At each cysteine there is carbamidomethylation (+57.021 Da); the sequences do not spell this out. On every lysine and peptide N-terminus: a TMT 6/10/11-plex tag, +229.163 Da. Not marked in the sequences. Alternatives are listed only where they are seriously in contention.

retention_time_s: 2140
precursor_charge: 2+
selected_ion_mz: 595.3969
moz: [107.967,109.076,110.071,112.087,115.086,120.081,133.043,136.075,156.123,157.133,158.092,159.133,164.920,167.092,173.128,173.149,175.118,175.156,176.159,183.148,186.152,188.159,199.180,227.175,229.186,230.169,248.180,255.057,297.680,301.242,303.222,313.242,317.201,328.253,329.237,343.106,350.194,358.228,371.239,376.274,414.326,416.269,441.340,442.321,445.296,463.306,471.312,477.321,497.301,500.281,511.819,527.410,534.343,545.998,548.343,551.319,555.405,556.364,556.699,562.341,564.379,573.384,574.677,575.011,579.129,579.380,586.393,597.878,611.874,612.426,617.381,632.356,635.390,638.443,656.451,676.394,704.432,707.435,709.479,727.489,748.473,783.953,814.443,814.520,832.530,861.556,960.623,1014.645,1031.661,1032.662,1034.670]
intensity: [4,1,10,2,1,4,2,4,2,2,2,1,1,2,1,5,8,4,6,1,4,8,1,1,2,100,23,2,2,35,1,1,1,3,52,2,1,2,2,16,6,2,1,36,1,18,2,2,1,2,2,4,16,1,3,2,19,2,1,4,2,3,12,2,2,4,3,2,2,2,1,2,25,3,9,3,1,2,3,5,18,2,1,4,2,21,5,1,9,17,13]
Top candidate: VLLTASK [0.99]
Mods: only the fixed ones
Formula: C49[13C]8H102N10[15N]2O14
Calculated mass: 1188.7848 Da
Intensity explained: 63%
Measured neutral mass: 1188.779 Da
Peak assignments:
  230.17 tag ion
  329.24 b1
  442.32 b2
  301.24 a1
  635.39 y4
  861.56 y6
  555.41 b3
  463.31 y2
  748.47 y5
  376.27 y1
  534.34 y3
  656.45 b4
  414.33 a2
  727.49 b5
  527.41 a3
  814.52 b6
  709.48 b5-H2O
  586.39 p-H2O(2+)
  638.44 b4-H2O
  227.18 internal LL
  199.18 internal LL-CO
  617.38 y4-H2O
  445.30 y2-H2O

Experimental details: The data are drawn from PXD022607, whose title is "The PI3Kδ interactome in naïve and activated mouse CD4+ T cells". Taxonomy: Mus musculus. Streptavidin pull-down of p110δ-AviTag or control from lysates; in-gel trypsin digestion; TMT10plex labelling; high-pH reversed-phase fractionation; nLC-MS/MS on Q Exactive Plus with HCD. Sample conditions: material: CD4+ T cell blasts; extract: streptavidin affinity purification; mixed: p110δ-AviTag vs control pull-down, unstimulated vs TCR-stimulated. The enzyme used for digestion was trypsin. Run on Q Exactive Plus, fragmented with HCD.